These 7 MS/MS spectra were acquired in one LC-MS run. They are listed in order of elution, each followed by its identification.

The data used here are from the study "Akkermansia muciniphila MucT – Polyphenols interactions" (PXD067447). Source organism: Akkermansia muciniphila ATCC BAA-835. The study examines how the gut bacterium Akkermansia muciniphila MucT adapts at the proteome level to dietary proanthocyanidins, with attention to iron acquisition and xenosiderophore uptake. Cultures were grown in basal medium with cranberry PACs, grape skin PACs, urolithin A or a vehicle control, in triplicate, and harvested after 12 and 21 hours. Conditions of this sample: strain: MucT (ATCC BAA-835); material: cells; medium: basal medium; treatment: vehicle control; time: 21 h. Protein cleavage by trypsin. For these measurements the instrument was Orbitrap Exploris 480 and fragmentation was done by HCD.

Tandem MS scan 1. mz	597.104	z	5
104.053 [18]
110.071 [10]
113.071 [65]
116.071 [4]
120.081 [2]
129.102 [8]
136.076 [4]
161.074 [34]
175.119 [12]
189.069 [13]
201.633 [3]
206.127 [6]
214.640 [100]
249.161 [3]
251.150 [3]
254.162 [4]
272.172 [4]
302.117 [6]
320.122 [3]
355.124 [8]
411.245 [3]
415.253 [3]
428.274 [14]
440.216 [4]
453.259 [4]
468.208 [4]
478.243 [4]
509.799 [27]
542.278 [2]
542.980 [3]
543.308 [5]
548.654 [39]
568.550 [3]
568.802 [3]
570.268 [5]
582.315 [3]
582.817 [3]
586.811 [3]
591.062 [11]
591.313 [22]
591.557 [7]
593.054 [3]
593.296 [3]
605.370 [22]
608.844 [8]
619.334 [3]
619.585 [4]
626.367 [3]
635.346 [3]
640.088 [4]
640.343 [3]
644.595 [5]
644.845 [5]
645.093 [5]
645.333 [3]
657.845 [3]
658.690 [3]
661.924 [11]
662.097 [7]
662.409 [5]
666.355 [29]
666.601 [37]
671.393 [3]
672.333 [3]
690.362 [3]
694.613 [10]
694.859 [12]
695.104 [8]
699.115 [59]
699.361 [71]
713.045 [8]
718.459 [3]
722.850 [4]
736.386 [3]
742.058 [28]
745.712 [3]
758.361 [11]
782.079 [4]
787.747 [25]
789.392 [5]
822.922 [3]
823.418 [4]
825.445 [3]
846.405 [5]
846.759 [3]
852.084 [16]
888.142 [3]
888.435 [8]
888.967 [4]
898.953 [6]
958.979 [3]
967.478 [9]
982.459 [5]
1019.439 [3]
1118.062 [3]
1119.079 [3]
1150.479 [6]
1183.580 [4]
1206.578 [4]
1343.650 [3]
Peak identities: y3++ (214.640), y13+++ (548.654), a2 (161.074), y18+++ (742.058), y8++ (509.799), y19+++ (787.747), immonium M (104.053), b22+++ (852.084), y3 (428.274), b2 (189.069), y1 (175.119), immonium H (110.071), y17+++ (713.045), y3-NH3++ (206.127), b17++ (982.459), y4 (543.308), y7++ (453.259), int. PHKD (478.243), immonium Y (136.076), y20+++ (825.445), y16+++ (658.690), y5 (671.393), y22+++ (888.142), y3-NH3 (411.245)
Leading candidate: GMMSTIHSYTNDQRILDLPHKDPRR
Reliability: 0.99
Residues the ladder does not order: G1-M2, S4-T5, T10-D12, Q13-D17, P19-H20, P23-R24

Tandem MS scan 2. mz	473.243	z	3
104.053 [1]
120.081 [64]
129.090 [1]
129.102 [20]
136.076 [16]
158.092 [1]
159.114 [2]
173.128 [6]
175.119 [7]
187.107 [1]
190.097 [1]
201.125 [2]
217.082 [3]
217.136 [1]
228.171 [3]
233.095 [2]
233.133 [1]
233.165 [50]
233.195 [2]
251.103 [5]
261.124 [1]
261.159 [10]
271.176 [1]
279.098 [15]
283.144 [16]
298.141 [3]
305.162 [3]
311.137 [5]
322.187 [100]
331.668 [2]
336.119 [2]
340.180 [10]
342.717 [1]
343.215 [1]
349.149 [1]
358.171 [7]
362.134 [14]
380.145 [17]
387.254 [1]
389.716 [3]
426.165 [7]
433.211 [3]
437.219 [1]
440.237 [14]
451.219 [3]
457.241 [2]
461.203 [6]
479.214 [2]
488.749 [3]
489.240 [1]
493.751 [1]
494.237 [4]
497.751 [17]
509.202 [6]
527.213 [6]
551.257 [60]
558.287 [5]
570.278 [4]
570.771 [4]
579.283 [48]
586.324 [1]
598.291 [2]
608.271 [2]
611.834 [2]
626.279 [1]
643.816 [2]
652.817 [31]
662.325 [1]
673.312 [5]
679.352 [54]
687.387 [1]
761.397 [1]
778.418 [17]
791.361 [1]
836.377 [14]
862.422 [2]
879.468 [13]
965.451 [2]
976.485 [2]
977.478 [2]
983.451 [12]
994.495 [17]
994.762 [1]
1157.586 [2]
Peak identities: y2 (322.187), immonium F (120.081), y5 (551.257), y6 (679.352), a2 (233.165), y10++ (579.283), y11++ (652.817), int. YDT (380.145), y9++ (497.751), y9 (994.495), y7 (778.418), int. FY-CO (283.144), immonium Y (136.076), int. YD (279.098), int. YDT-H2O (362.134), y8++ (440.237), y8 (879.468), b2 (261.159), y6++ (340.180), y1 (175.119), int. KGGD (358.171), int. FYD (426.165), int. TV-CO (173.128), int. FYDT (527.213), int. FY (311.137), int. YD-CO (251.103), y10-H2O++ (570.278), y4 (494.237), y10-NH3++ (570.771), int. DT (217.082), y7++ (389.716), y9-H2O++ (488.749), int. VK (228.171), y2-NH3 (305.162), y11-H2O++ (643.816), int. TV (201.125), int. YDTV (479.214), y6-NH3++ (331.668), y9-H2O (976.485), y6-NH3 (662.325), y9-NH3++ (489.240), y3 (437.219), y1-NH3 (158.092), y7-NH3 (761.397)
Leading candidate: LFYDTVKGGDFR
Reliability: 0.99
Residues the ladder does not order: none

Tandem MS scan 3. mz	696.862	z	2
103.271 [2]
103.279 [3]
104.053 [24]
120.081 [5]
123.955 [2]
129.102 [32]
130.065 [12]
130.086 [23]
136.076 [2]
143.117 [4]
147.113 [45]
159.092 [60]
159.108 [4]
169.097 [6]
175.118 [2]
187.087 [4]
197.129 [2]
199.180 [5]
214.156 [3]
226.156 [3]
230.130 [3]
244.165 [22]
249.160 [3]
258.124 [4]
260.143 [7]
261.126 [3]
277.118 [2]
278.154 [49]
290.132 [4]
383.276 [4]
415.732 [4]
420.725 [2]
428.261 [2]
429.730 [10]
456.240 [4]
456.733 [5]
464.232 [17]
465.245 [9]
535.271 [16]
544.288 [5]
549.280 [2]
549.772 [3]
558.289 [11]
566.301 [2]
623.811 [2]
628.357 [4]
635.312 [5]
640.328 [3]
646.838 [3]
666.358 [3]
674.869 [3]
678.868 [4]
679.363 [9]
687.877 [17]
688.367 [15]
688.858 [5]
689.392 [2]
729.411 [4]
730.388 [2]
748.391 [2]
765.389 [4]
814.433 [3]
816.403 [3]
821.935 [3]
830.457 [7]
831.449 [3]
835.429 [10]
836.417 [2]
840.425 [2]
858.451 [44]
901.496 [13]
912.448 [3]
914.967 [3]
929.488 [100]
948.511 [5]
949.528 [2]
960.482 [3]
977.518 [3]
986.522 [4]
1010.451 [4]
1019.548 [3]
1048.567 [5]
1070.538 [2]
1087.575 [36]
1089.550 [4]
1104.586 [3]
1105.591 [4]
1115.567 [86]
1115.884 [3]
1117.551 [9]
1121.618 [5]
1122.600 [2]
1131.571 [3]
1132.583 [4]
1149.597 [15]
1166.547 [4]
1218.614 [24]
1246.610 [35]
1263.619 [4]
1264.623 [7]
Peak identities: b8 (929.488), b9 (1115.567), immonium W (159.092), y2 (278.154), y1 (147.113), b7 (858.451), a9 (1087.575), b10 (1246.610), y1-H2O (129.102), immonium M (104.053), a10 (1218.614), y1-NH3 (130.086), y3 (464.232), y4 (535.271), a8 (901.496), b9++ (558.289), b7++ (429.730), b8++ (465.245), a7 (830.457), y2-H2O (260.143), b8-NH3++ (456.733), a2 (199.180), b8-H2O++ (456.240), int. AW (258.124), y8 (1010.451), b3 (383.276), b6 (729.411), b5 (628.357), y9 (1166.547), y10++ (640.328), int. AW-CO (230.130), b9-NH3++ (549.772), y2-NH3 (261.126), b10++ (623.811), b9-H2O++ (549.280), b7-H2O++ (420.725)
Leading candidate: IIRMNTEAWMK
Reliability: 0.99
Residues the ladder does not order: M4-N5
Probable second peptide in the scan: IYPAISLSQSGTR, 2+, precursor 696.88. Ions: y1 (175.118), y6 (635.312), y7 (748.391), y8 (835.429), y9 (948.511), y10 (1019.548)

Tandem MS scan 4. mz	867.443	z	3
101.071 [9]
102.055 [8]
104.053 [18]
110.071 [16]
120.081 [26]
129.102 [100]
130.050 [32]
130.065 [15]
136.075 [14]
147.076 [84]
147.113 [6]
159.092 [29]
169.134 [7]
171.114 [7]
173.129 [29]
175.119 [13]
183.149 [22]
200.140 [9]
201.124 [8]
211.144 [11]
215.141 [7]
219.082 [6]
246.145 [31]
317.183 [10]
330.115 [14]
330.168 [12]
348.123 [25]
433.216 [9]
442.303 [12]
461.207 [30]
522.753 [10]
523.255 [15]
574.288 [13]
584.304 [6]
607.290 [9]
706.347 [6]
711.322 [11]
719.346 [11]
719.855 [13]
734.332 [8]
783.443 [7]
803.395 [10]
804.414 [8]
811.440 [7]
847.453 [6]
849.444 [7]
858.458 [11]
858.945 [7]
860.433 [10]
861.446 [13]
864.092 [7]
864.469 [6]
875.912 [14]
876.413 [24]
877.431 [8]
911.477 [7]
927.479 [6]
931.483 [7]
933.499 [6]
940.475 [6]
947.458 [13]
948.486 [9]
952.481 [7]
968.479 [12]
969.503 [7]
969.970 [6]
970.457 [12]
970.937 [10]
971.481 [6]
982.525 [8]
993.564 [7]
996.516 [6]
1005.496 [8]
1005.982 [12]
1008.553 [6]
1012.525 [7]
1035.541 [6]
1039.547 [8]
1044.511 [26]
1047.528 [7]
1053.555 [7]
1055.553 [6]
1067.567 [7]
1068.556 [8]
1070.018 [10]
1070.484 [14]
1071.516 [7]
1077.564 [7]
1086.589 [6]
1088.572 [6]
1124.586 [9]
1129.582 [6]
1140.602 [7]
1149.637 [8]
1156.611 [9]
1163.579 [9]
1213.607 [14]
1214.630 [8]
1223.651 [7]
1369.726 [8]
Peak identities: y1 (147.076), y1-NH3 (130.050), y2 (246.145), b4 (461.207), b3 (348.123), immonium M (104.053), y11 (1213.607), b3-H2O (330.115), b5 (574.288), precursor-H2O+++ (861.446), int. SEL (330.168), y3 (317.183), y10 (1156.611), immonium Q (101.071), a4 (433.216), immonium E (102.055), y13 (1369.726), y20-NH3++ (1005.496), b7 (734.332), b19++ (971.481), y8-NH3 (927.479), b2 (219.082)
Leading candidate: MSELIGCPVTTVGVGPDREQTIAVQ
Reliability: 0.99
Residues the ladder does not order: M1-S2, G6-C7, P8-V12, G13-V14, P16-E19, Q20-I22

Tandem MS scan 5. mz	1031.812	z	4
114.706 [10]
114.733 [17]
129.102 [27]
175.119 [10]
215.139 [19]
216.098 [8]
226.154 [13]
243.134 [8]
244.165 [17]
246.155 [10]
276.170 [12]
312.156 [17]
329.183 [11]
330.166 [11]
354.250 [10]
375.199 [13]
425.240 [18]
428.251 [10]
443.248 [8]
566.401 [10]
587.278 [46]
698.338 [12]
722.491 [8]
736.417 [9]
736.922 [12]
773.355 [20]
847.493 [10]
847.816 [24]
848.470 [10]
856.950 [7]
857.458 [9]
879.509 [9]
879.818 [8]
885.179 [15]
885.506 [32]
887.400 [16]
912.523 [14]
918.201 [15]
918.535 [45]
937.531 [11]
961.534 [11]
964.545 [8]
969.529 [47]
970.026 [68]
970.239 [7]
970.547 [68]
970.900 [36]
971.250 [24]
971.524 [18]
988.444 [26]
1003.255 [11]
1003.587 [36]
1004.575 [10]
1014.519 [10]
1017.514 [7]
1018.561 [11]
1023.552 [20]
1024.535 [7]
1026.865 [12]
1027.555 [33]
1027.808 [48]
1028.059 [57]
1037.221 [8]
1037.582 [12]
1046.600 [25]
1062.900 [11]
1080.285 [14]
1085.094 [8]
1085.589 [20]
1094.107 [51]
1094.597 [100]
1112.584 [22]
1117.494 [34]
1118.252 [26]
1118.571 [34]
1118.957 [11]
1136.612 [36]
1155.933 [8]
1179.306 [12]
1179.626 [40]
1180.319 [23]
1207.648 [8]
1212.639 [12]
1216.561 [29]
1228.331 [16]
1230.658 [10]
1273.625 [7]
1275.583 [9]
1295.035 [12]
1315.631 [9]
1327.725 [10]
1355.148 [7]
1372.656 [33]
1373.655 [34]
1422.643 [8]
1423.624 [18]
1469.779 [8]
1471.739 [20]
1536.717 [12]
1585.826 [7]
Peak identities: y17++ isotope (970.026), b18-NH3++ (1028.059), b19++ (1094.107), precursor-NH3++++ isotope (1027.808), y17++ (969.529), y5 (587.278), b24+++ isotope (918.535), b27+++ isotope (1003.587), y12 isotope (1373.655), y9 (1117.494), y12 (1372.656), precursor-NH3++++ (1027.555), b23+++ isotope (885.506), y10 (1216.561), y8 (988.444), y13 (1471.739), y6 (773.355), b19-NH3++ (1085.589), a2 (215.139), b4-H2O (425.240), b3-H2O (312.156), y7 (887.400), b24+++ (918.201), b23+++ (885.179), y3 (375.199), b13++ isotope (736.922), b3 (330.166), b27+++ (1003.255), int. PKK (354.250), y1 (175.119), int. PKKIV (566.401), b22+++ (847.493), y2 (246.155), b15-H2O++ (857.458), b13++ (736.417), y11 (1315.631), b19-H2O++ (1085.094), b2 (243.134), b4 (443.248), y15++ (856.950), b9 (1017.514), b26+++ (970.239)
Leading candidate: EISIFKPSDRIGKPYIQVDPKKIVGVVETNWPDEAR
Reliability: 0.99
Residues the ladder does not order: E1-I2, F5-D9, R10-K13, P14-D19, P20-K21, P32-D33

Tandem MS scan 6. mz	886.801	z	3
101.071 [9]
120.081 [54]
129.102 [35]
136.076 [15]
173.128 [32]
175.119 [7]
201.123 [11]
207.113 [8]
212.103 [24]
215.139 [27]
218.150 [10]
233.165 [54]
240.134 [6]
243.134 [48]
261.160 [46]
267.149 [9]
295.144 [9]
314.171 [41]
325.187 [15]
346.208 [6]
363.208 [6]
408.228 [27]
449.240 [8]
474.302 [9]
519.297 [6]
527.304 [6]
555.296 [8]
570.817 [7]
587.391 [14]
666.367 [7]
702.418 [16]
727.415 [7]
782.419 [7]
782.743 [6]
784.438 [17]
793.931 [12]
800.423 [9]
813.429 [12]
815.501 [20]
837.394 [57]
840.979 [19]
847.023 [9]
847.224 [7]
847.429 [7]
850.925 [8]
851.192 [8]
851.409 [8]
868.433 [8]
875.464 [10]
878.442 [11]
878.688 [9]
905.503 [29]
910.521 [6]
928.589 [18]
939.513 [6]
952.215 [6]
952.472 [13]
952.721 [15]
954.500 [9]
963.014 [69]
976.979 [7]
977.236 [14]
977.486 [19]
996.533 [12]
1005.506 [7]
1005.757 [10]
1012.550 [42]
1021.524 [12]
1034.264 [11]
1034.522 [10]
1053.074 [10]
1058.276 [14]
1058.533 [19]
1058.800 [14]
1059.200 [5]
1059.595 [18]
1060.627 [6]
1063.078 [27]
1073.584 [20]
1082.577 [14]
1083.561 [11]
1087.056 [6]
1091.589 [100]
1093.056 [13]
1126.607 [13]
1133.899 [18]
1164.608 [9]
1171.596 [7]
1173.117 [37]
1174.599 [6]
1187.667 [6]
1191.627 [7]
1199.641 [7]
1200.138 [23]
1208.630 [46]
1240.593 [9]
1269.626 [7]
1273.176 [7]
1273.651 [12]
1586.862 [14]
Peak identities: y21++ (1091.589), y18++ (963.014), b2 (243.134), y23++ (1208.630), y19++ (1012.550), b3 (314.171), y22++ (1173.117), y17++ (905.503), a2 (215.139), y20++ (1063.078), y16++ (840.979), y15++ (784.438), immonium Y (136.076), y21-H2O++ (1082.577), y22-NH3++ (1164.608), y18-NH3++ (954.500), y8-NH3 (868.433), y14++ (727.415), y23-H2O++ (1199.641), y1 (175.119), y11++ (570.817)
Leading candidate: IEAYGTVDELNSLIGVVRHSGVSSR
Reliability: 0.99
Residues the ladder does not order: I1-E2, S12-I14, G15-S24

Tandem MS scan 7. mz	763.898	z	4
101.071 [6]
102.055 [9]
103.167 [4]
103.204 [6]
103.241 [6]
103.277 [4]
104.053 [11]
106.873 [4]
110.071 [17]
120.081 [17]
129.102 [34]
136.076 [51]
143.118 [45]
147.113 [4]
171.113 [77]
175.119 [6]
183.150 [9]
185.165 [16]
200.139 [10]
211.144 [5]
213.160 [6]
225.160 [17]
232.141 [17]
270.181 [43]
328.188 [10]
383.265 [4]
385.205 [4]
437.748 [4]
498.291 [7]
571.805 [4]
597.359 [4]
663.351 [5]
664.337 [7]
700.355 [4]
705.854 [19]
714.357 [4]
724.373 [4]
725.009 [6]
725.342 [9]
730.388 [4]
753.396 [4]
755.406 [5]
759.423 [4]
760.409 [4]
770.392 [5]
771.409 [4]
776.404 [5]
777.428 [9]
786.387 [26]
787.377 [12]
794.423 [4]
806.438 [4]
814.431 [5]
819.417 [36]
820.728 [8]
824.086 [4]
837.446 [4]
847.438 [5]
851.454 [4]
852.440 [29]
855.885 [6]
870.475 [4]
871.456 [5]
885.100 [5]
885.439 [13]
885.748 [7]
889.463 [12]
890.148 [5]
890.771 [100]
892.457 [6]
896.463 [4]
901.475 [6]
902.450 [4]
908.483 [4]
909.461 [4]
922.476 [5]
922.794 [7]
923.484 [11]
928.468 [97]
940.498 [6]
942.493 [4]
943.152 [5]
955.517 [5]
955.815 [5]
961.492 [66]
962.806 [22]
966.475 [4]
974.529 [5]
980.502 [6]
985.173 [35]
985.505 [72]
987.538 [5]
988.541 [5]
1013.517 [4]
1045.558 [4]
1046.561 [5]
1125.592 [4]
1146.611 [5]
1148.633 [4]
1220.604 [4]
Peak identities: y23+++ (890.771), y24+++ (928.468), b2 (171.113), y26+++ isotope (985.505), y25+++ (961.492), a2 (143.118), b3 (270.181), y21+++ (819.417), y26+++ (985.173), y22+++ (852.440), y20+++ (786.387), y12++ (705.854), y2 (232.141), immonium H (110.071), int. VI-CO (185.165), y8 (889.463), immonium M (104.053), int. VID (328.188), immonium E (102.055), y18+++ isotope (725.342), b5 (498.291), int. VI (213.160), immonium Q (101.071), y18+++ (725.009), y1 (175.119), y8-H2O (871.456), y9 isotope (1046.561), y10++ (571.805), b6 (597.359), y10-NH3 (1125.592), int. MPR (385.205), y9 (1045.558), b4 (383.265)
Leading candidate: VAVIDVVALSRQMMEHMPRLSAWAEGR
Reliability: 0.99
Residues the ladder does not order: A8-L9, S10-E15, H16-M17, L20-E25